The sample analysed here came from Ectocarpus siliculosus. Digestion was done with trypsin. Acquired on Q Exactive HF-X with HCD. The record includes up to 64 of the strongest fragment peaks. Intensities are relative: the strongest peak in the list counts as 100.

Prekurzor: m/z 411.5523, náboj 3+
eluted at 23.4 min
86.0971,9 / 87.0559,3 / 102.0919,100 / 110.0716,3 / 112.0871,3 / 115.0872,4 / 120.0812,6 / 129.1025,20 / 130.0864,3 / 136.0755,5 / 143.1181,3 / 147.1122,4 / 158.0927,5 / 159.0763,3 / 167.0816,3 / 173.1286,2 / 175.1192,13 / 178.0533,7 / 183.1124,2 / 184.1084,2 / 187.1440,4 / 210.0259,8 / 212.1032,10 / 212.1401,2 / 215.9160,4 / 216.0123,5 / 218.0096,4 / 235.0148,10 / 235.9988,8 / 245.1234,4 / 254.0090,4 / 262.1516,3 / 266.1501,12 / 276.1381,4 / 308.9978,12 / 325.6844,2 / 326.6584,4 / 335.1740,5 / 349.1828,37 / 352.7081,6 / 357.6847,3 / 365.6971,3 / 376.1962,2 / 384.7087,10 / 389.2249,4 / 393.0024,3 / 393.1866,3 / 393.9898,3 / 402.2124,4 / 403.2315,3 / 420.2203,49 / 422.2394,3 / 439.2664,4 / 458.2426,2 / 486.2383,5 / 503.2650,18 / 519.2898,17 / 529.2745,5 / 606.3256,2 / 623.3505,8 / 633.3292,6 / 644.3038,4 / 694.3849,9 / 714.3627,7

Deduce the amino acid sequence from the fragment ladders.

Precursor at m/z 411.5523 and 3+, hence neutral mass 1231.635 Da.

The y series goes from the C-terminus, and its starting value is water plus a proton (19.018):
y1 175.1192: +156.1014 = R
y2 262.1516: +87.0324 = S
y3 349.1828: +87.0312 = S
y4 420.2203: +71.0375 = A
y5 519.2898: +99.0695 = V
y6 633.3292: +114.0394 = N
Last y -> MH+ (whole peptide): 599.31 = a gap of unknown composition

Reading from the N-terminal end, the b series starts at a proton (1.007):
b2 276.1381: +275.1308 = a mass that would fit F + Q, or K + M(+15.99)
b3 389.2249: +113.0868 = L/I
b4 503.2650: +114.0401 = N
b6 714.3627: +211.0977 = a mass that would fit N + P

Between the cleavages of b 503.2650 and y 633.3292, by the precursor mass: 97.06 = P

That gives [275.1308]LNPNVASSR; these steps do not settle the rest. Leu and Ile weigh the same, so both are written L.

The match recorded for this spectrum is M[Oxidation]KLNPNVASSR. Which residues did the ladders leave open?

M[Oxidation]K weighs 275.130, for the gap of 275.1308.
The whole peptide comes to 1231.634 Da, against 1231.635 measured.

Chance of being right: 99%
Peak labels: 175.1192 y1 | 262.1516 y2 | 349.1828 y3 | 420.2203 y4 | 519.2898 y5 | 633.3292 y6 | 365.6971 y7++ | 276.1381 b2 | 389.2249 b3 | 503.2650 b4 | 714.3627 b6 | 357.6847 b6++ | 158.0927 y1-NH3 | 245.1234 y2-NH3 | 402.2124 y4-H2O | 212.1401 b2-CH4SO | 439.2664 b4-CH4SO | 486.2383 b4-NH3 | 86.0971 imm(L/I) | 87.0559 imm(N) | 112.0871 imm(R-NH3)